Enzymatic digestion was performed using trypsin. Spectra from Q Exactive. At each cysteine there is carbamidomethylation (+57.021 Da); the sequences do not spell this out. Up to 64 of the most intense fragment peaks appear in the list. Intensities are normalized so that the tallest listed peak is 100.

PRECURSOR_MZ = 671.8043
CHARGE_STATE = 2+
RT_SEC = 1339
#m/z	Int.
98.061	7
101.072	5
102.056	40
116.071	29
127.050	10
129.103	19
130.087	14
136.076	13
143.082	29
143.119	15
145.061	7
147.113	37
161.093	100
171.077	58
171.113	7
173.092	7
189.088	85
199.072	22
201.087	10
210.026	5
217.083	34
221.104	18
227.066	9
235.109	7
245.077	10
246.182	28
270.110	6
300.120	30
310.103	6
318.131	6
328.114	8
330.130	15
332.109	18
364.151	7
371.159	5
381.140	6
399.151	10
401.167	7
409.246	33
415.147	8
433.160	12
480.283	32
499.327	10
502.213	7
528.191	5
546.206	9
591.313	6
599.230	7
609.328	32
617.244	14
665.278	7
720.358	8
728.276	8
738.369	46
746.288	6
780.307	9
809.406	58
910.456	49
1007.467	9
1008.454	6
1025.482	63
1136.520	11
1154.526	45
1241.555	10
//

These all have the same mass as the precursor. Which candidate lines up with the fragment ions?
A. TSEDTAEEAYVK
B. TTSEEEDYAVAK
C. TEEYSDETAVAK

A. b and y ions matched to peaks: 14 for A, 2 for B and 2 for C.

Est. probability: 99%
Explained peaks: 102.056 -> imm(E), 129.103 -> y1-H2O, 130.087 -> y1-NH3, 136.076 -> imm(Y), 147.113 -> y1, 161.093 -> a2, 171.077 -> b2-H2O, 173.092 -> internal-TA, 189.088 -> b2, 199.072 -> internal-SE-H2O, 201.087 -> internal-AE, 217.083 -> internal-SE, 227.066 -> internal-ED-H2O, 235.109 -> internal-AY, 245.077 -> internal-ED, 246.182 -> y2, 300.120 -> b3-H2O, 318.131 -> b3, 330.130 -> internal-AEE, 332.109 -> internal-SED, 364.151 -> internal-EAY, 401.167 -> internal-AEEA, 409.246 -> y3, 415.147 -> b4-H2O, 433.160 -> b4, 480.283 -> y4, 591.313 -> y5-H2O, 609.328 -> y5, 720.358 -> y6-H2O, 738.369 -> y6, 809.406 -> y7, 910.456 -> y8, 1007.467 -> y9-H2O, 1008.454 -> y9-NH3, 1025.482 -> y9, 1136.520 -> y10-H2O, 1154.526 -> y10, 1241.555 -> y11